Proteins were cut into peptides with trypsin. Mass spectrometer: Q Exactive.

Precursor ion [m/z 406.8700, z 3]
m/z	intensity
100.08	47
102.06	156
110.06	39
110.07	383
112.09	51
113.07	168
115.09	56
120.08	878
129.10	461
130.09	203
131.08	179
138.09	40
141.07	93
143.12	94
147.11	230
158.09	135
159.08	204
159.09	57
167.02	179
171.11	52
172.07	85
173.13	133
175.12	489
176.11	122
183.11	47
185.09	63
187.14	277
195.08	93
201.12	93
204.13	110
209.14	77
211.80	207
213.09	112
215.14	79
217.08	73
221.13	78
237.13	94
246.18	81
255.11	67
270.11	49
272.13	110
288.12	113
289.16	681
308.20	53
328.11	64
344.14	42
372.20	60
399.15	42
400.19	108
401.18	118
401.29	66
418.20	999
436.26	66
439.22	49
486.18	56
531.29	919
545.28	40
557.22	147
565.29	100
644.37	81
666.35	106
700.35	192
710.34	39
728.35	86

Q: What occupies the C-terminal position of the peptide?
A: R (arginine).

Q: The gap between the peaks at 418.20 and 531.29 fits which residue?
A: Measured gap 113.09 versus residue mass 113.08: a match to leucine or isoleucine (L/I).

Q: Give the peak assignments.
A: 175.12 is y1, 289.16 is y2, 418.20 is y3, 531.29 is y4, 644.37 is y5, 159.08 is b2, 288.12 is b3, 158.09 is y1-NH3, 272.13 is y2-NH3, 400.19 is y3-H2O, 401.18 is y3-NH3, 141.07 is b2-H2O, 270.11 is b3-H2O, 486.18 is b5-H2O, 557.22 is b6-H2O, 131.08 is a2, 217.08 is int. TD, 102.06 is Imm-E, 112.09 is Imm-R-NH3

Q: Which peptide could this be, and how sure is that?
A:
1) GTETDALIENR (secure)

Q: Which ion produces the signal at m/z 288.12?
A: The m/z 288.12 peak is b3, meaning the first 3 residues (GTE), charge 1+.